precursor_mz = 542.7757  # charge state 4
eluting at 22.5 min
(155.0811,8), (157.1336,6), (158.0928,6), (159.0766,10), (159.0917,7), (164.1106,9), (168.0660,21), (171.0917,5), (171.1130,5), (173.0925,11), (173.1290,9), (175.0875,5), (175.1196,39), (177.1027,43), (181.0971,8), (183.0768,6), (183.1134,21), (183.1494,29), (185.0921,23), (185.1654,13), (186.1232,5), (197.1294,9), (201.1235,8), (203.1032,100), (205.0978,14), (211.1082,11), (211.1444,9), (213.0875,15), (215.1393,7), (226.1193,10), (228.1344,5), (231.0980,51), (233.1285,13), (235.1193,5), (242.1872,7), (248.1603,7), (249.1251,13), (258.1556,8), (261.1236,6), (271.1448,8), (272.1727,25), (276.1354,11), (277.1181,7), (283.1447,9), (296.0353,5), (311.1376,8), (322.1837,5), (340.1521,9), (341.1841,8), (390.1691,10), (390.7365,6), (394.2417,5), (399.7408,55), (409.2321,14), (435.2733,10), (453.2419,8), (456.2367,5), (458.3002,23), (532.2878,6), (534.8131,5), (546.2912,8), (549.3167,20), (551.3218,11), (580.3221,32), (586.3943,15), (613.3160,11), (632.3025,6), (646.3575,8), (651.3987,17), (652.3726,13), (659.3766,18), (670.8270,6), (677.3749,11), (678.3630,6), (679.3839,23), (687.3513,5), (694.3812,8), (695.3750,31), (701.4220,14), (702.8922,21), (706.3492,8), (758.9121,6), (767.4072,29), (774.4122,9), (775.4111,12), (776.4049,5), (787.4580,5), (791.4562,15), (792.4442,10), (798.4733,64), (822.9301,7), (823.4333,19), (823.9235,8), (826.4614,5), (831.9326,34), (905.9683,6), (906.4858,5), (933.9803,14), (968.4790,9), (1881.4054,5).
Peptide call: TEAGFEESQREINKNLFR - 0.99
Formula: C93H146N28O32 | Theoretical neutral mass: 2167.0658 Da | Error: +3.6 ppm | Intensity explained: 29% | Cleavages seen: 10 of 17 | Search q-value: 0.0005 | Neutral mass: 2167.074 Da | Residues whose order the peaks leave open: T1-E2, G4-F5, Q9-I12, N13-K14, L16-F17
Fragment matches:
* 203.1032 = a2
* 231.0980 = b2
* 175.1196 = y1
* 831.9326 = y13^2
* 767.4072 = y12^2
* 702.8922 = y11^2
* 549.3167 = y4
* 659.3766 = y10^2
* 791.4562 = y6
* 213.0875 = b2-H2O
* 933.9803 = y15^2
* 276.1354 = int AGF
* 435.2733 = y3
* 694.3812 = y11-NH3^2
* 822.9301 = y13-H2O^2
* 532.2878 = y4-NH3
* 158.0928 = y1-NH3

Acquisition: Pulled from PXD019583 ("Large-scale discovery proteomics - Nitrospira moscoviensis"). Derived from Nitrospira moscoviensis. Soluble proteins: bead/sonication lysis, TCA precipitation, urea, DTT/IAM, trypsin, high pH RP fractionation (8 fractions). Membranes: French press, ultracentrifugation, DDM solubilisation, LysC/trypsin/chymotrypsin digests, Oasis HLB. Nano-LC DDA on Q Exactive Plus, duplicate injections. Sample details: strain: M-1; genome: NZ_CP011801.1; material: cells; medium: NOB mineral salts medium with nitrite; setting: membrane bioreactor, steady state; extract: membrane protein fraction (DDM solubilised). Digest: trypsin.